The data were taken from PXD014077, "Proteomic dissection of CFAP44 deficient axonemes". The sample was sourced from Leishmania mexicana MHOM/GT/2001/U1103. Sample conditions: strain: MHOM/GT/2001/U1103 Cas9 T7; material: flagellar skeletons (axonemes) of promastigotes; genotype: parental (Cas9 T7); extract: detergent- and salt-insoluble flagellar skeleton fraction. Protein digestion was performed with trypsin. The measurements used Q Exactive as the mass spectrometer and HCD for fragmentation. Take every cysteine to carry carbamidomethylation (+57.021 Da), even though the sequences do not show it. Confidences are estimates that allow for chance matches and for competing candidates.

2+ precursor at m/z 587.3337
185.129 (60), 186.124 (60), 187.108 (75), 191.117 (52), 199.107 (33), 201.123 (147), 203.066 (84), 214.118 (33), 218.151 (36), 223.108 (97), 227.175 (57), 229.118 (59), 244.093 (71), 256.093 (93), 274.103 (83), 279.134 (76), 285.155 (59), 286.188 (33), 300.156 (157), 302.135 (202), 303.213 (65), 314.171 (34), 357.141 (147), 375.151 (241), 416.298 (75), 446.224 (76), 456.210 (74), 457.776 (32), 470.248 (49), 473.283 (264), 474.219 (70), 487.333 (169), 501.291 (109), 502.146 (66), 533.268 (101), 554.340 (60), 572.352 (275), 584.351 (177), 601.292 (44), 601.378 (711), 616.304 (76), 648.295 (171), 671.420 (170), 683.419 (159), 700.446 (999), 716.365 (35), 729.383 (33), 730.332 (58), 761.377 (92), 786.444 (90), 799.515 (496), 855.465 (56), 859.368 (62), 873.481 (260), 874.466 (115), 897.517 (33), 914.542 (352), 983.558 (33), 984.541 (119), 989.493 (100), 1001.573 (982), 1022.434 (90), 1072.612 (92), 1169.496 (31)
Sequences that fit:
1. TASDVVNALRK | 0.99
PTMs: none
Calculated mass: 1172.6513 Da
Precursor mass error: +1.3 ppm
Bond coverage: 9 of 10
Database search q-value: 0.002
Termini: one end was not made by the enzyme
Order taken from the database: R10-K11
Annotation:
- 700.446: y6
- 1001.573: y9
- 601.378: y5
- 799.515: y7
- 914.542: y8
- 375.151: b4
- 302.135: internal SDV
- 584.351: y5-NH3
- 487.333: y4
- 683.419: y6-NH3
- 357.141: b4-H2O
- 984.541: y9-NH3
- 501.291: y9^2
- 256.093: internal ASD-H2O
- 1072.612: y10
- 203.066: internal SD
- 274.103: internal ASD
- 446.224: a5
- 416.298: y3
- 456.210: b5-H2O
- 474.219: b5
- 303.213: y2
- 185.129: internal AL
- 186.124: internal VN-CO
- 285.155: internal VNA
- 314.171: internal DVV
- 286.188: y2-NH3
- 214.118: internal VN
- 983.558: y9-H2O
- 897.517: y8-NH3
- 457.776: y8^2